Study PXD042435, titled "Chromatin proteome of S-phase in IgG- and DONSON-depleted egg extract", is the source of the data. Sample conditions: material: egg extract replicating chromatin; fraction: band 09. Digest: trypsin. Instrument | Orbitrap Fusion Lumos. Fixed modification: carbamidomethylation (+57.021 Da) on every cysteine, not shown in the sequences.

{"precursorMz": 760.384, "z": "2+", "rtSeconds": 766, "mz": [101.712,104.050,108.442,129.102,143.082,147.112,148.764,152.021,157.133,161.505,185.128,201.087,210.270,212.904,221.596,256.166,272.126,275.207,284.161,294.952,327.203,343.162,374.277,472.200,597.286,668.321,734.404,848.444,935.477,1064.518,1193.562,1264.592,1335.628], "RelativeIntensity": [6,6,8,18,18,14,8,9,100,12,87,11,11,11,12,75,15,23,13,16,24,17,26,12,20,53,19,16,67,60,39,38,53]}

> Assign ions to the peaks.
y1 +K (147.112) | y2 +K (275.207) | y3 +V (374.277) | y7 (734.404) | y8 +N (848.444) | y9 +S (935.477) | y10 +E (1064.518) | y11 +E (1193.562) | y11++ (597.286) | y12 +A (1264.592) | y13 +A (1335.628) | y13++ (668.321) | b2 +AI (185.128) | b3 +A (256.166) | b4 +A (327.203) | y1-H2O (129.102) | a2 (157.133) | internal-AA (143.082) | internal-AE (201.087)

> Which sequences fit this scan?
{"AIAAEESNGTSDVKK": "very high"}

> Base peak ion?
Peak m/z 157.133 -> a2: the first 2 residues (AI), charge 1+, minus CO.